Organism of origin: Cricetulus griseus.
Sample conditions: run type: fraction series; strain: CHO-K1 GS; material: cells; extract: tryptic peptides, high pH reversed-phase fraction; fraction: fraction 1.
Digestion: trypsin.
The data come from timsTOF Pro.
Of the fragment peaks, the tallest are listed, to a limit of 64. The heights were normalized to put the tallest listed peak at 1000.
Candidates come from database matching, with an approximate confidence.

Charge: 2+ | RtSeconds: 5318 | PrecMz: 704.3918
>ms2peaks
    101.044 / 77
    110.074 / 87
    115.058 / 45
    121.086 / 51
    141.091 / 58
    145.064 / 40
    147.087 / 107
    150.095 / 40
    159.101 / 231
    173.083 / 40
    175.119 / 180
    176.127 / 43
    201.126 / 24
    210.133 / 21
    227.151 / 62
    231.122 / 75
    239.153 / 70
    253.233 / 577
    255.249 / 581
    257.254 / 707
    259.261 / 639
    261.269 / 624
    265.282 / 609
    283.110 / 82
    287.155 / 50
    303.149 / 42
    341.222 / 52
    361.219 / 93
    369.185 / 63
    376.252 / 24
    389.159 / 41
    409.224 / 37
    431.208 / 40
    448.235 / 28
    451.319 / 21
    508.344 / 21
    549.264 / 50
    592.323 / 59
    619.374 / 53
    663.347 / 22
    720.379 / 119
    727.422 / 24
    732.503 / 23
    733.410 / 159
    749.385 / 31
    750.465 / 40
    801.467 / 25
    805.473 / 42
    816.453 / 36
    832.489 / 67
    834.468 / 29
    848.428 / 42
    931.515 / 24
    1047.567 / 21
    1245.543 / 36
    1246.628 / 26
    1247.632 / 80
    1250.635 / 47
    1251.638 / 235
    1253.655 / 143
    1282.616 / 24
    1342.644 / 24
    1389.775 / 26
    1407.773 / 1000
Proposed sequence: (tmtpro)-SAEQIVDSVR
Confidence in the match: probable, 90%
Error: +0.0 ppm
Matched intensity: 19%
Bond coverage: 4 of 9
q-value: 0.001
Peaks accounted for: 1407.773 = precursor | 175.119 = y(1) | 720.379 = b(4) | 361.219 = y(3) | 592.323 = b(3) | 816.453 = y(7) | 1047.567 = b(7)